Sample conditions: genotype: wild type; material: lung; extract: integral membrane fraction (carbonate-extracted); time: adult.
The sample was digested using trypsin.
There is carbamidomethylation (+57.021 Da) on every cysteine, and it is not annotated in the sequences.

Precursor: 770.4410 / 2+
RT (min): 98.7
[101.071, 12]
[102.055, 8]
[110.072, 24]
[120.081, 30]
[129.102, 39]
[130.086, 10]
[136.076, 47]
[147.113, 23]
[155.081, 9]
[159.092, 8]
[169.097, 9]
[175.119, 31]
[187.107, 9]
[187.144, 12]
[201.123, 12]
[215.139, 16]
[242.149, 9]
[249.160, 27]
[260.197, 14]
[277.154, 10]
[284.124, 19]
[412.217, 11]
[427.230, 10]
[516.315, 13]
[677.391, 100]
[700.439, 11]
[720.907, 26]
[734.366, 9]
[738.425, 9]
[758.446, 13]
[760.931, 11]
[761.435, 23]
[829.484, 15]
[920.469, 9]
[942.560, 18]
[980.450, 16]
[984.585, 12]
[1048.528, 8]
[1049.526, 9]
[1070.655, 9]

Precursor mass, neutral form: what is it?
Applying (m/z − 1.00728) × 2 yields 1538.867 Da.

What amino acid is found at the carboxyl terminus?
Lysine, symbol K.

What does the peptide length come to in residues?
Its length is 15 residues.

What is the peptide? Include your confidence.
VSPGEKLEAIAGQLK
Chance of being right: 99%
Other contenders: none

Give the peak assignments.
147.113 -> y1 +K, 260.197 -> y2 +L, 516.315 -> y5 +AGQ, 700.439 -> y7 +AI, 829.484 -> y8 +E, 942.560 -> y9 +L, 1070.655 -> y10 +K, 677.391 -> y13++ +PGE, 720.907 -> y14++ +S, 187.107 -> b2 +VS, 129.102 -> y1-H2O, 130.086 -> y1-NH3, 169.097 -> b2-H2O, 412.217 -> b8-NH3++, 761.435 -> parent-H2O++, 155.081 -> int. PG, 242.149 -> int. QL, 284.124 -> int. PGE, 101.071 -> Imm-Q, 102.055 -> Imm-E

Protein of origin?
Periaxin (Prx, O55103), residues 1027 to 1041.

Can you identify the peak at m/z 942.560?
m/z 942.560 = y9; the last 9 residues (LEAIAGQLK), charge 1+.

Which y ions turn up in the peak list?
y1, y2, y5, y7, y8, y9, y10, y13 and y14.